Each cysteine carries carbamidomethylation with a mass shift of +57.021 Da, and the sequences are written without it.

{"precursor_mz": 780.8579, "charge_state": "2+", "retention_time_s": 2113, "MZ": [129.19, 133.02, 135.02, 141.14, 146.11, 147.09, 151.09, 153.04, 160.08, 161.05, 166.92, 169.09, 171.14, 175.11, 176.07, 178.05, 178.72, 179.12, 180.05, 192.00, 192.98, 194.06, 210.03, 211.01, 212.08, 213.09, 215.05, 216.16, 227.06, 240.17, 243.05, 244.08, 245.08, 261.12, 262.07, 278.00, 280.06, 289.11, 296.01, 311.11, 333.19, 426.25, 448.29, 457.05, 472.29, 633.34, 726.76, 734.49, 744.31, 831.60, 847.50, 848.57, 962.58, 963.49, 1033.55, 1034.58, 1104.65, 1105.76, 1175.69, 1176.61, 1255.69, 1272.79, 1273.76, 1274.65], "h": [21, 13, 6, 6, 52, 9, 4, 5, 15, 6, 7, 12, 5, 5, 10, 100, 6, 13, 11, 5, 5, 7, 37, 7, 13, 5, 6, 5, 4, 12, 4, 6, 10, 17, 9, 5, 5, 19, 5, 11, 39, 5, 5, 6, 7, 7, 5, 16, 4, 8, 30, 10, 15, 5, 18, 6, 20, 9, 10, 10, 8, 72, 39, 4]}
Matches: {"GACPAAADLTNADGTR": "99%"}
Modified residues: only the fixed ones | Molecular formula: C61H101N21O25S | Calculated monoisotopic mass: 1559.6998 Da | Precursor mass error: +0.9 ppm | Share of listed intensity explained: 43% | Backbone bonds with an ion: 12 of 15 | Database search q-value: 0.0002 | Neutral mass: 1559.701 Da | Order taken from the database: G1-A2, N11-A12, G14-T15
Fragment annotation: y(13) = 1272.79 | y(3) = 333.19 | y(13) isotope = 1273.76 | y(8) = 847.50 | b(2) = 129.19 | y(11) = 1104.65 | b(3) = 289.11 | y(10) = 1033.55 | a(3) = 261.12 | y(7) = 734.49 | y(9) = 962.58 | y(8) isotope = 848.57 | y(12) = 1175.69 | y(11) isotope = 1105.76 | y(13)-NH3 = 1255.69 | y(6) = 633.34 | y(10) isotope = 1034.58 | y(4) = 448.29 | y(1) = 175.11 | y(9) isotope = 963.49

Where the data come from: The protease here was trypsin. Peptides were fragmented with HCD. Low-resolution MS/MS; allow 0.5 m/z on fragment masses.